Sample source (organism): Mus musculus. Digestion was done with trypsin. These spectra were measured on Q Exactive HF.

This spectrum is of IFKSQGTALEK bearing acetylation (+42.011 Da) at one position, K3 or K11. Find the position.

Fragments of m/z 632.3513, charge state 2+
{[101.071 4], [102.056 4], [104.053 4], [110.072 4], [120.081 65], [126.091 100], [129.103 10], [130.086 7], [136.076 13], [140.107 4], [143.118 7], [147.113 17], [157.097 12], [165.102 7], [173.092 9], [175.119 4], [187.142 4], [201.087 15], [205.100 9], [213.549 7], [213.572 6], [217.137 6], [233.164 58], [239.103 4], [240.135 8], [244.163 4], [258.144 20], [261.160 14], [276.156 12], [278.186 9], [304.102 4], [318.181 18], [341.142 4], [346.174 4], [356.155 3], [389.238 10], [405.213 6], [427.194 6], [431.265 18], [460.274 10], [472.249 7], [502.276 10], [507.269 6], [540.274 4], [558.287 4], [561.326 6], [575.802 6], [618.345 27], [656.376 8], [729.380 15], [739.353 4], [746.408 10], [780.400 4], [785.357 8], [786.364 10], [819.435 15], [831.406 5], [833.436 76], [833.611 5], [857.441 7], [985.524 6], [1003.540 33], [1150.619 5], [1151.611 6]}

IFK[+42.0106]SQGTALEK, with K3 as the site. What is seen for y1 at 147.113, b3 at 431.265 and y6 at 618.345 fits K3 and does not fit K11.

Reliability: 99%
Peak assignments: 101.07 is imm Q | 102.06 is imm E | 120.08 is imm F | 126.09 is imm K(ac)-NH3 | 129.10 is y1-H2O | 130.09 is y1-NH3 | 143.12 is imm K(ac) | 147.11 is y1 | 173.09 is internal-TA | 233.16 is a2 | 258.14 is y2-H2O | 261.16 is b2 | 276.16 is y2 | 318.18 is internal-FK[+42.0106] | 389.24 is y3 | 405.21 is internal-FK[+42.0106]S | 431.27 is b3 | 460.27 is y4 | 502.28 is y9^2 | 561.33 is y5 | 575.80 is y10^2 | 618.35 is y6 | 729.38 is y7-NH3 | 746.41 is y7 | 833.44 is y8 | 857.44 is b8-H2O | 985.52 is y9-H2O | 1003.54 is y9 | 1150.62 is y10